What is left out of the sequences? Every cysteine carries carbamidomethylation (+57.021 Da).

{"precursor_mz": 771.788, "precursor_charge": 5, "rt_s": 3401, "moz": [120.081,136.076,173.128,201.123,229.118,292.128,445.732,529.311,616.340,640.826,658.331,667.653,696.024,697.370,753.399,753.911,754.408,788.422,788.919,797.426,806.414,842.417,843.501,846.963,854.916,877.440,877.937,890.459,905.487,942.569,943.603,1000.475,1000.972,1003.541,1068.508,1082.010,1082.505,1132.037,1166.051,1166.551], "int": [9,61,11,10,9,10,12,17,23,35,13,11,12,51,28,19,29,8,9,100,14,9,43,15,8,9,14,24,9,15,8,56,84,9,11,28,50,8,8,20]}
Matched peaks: 136.076: Y immonium, 173.128: int(SI-CO), 201.123: int(SI), 292.128: b2, 445.732: y8 2+, 529.311: y5, 616.340: y6, 640.826: y11 2+, 697.370: y12 2+, 753.399: y7, 753.911: y13 2+, 754.408: y13 2+ 13C, 788.422: y14-H2O 2+, 788.919: y14-NH3 2+, 797.426: y14 2+, 846.963: y15 2+, 877.440: b14 2+, 877.937: b14 2+ 13C, 890.459: y8, 1000.475: b16 2+, 1000.972: b16 2+ 13C, 1003.541: y9, 1082.010: b17 2+, 1082.505: b17 2+ 13C, 1166.051: b19-H2O 2+, 1166.551: b19-NH3 2+
Call: YQNVNTWQHRLELAMDYVSIINYLHHSPVGTR, probability 90%
Mods: none; Molecular formula: C173H260N50O49S; Matched intensity: 81%; Bond coverage: 13 of 31; Source protein: Protein O-mannose kinase (POMK, Q9H5K3); Protein positions: 169-200; Species: Homo sapiens; Observed mass: 3853.904 Da; Order taken from the database: Y1-Q2, N3-A14, M15-D16, N22-Y23, P28-R32

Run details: Source organism: Homo sapiens. Proteolysis was carried out with trypsin. The fragments were produced by HCD.